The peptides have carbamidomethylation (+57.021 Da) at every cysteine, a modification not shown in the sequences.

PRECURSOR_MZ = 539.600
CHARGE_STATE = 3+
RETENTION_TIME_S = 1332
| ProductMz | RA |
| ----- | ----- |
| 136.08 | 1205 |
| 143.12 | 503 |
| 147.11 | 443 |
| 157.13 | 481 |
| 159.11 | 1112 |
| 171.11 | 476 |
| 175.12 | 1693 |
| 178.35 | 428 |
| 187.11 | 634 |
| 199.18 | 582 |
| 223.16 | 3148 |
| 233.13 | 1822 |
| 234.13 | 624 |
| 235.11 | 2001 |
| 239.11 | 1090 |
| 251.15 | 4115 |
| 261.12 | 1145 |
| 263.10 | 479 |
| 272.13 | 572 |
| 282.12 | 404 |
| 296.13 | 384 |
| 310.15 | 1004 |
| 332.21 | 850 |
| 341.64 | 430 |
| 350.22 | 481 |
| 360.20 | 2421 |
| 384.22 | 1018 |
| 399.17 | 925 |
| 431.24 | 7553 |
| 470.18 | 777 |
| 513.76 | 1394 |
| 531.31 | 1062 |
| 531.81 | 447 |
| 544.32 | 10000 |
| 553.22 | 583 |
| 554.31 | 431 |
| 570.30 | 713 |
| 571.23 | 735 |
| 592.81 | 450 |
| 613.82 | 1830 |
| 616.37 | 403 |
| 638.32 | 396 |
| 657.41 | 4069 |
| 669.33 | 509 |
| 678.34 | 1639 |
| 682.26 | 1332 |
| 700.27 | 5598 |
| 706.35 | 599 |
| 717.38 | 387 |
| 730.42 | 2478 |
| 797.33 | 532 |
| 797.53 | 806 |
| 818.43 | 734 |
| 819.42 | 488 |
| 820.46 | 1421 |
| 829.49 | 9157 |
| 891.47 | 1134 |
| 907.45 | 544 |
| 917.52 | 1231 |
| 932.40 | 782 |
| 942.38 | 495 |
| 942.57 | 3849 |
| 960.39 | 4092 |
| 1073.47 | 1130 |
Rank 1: THACTEPYIIAANR, probability 99%
Formula: C69H109N21O22S; Calculated mass: 1615.7777 Da; Matched intensity: 51%; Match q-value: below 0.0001; Neutral mass: 1615.778 Da; Order not shown by the fragments: T1-H2, A12-N13
Peaks accounted for: imm. Y 136.08, y1 175.12, internal PY-CO 233.13, b2 239.11, internal PY 261.12, y2-NH3 272.13, b3 310.15, b6-H2O++ 341.64, y3 360.20, b7++ 399.17, y4 431.24, b4 470.18, y5 544.32, b5-H2O 553.22, b5 571.23, y6 657.41, b6-H2O 682.26, b6 700.27, b7 797.33, y8 917.52, a8 932.40, b8-H2O 942.38, b8 960.39, b9 1073.47
Further peaks fit a co-eluting peptide: HLVNTNILR [z=2] - b2 251.15, b3 350.22, y6 730.42, y7 829.49, y8 942.57

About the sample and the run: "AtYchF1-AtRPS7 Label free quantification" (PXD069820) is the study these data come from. The sample analysed here came from Arabidopsis thaliana. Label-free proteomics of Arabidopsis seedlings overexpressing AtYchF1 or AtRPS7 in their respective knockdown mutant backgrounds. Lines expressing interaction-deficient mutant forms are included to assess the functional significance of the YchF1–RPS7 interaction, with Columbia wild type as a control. Sample conditions: material: whole seedlings; time: 11 days old. Enzyme: trypsin. Fragment spectra were generated by HCD and measured on Orbitrap Fusion Lumos.